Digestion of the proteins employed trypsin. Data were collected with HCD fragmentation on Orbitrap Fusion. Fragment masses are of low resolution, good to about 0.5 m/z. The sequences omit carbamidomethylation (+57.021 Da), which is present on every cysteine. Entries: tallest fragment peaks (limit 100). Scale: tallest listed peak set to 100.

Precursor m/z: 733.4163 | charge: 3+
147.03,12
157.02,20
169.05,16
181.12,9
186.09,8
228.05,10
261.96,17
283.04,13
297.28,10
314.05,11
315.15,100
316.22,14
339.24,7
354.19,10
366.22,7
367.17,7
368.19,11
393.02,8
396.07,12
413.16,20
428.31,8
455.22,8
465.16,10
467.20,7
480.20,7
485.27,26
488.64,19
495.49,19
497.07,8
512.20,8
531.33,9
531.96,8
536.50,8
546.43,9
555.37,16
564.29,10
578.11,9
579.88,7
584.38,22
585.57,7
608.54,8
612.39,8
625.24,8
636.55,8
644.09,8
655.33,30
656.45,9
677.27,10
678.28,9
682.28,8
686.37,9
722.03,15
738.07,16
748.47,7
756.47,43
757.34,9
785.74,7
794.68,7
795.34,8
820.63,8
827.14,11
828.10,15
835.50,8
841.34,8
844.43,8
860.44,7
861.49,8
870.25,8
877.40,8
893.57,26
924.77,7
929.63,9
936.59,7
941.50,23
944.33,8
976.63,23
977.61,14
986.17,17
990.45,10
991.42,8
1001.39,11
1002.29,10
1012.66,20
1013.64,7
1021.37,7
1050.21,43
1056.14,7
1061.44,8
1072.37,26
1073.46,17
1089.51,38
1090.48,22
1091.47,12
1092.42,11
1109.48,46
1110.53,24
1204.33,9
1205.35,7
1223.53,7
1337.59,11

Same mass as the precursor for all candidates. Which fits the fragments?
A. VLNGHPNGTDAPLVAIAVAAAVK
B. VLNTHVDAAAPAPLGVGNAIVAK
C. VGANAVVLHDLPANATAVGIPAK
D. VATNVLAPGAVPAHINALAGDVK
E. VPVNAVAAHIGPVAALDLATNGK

C
The b and y ion matches total 12 for A, 13 for B, 31 for C, 7 for D and 10 for E.

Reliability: 99%
Fragment ions: {"315.15": "y3", "1109.48": "y12", "1050.21": "y22++", "756.47": "y8", "1089.51": "b11", "655.33": "y7", "893.57": "y18++", "485.27": "y5", "1110.53": "y12 M+1", "941.50": "y10", "584.38": "y6", "1090.48": "b11 M+1", "157.02": "b2", "1012.66": "y11 or y21-H2O++", "413.16": "b5", "488.64": "b10++", "986.17": "y20++", "738.07": "y15++", "555.37": "y12++", "722.03": "b15++", "147.03": "y1", "1337.59": "y14", "228.05": "b3", "757.34": "y8 M+1", "656.45": "y7 M+1", "686.37": "b14++", "844.43": "b9-NH3 or y17++", "428.31": "y4", "512.20": "b6", "861.49": "b9", "585.57": "y6 M+1", "467.20": "y5-H2O", "794.68": "y16++"}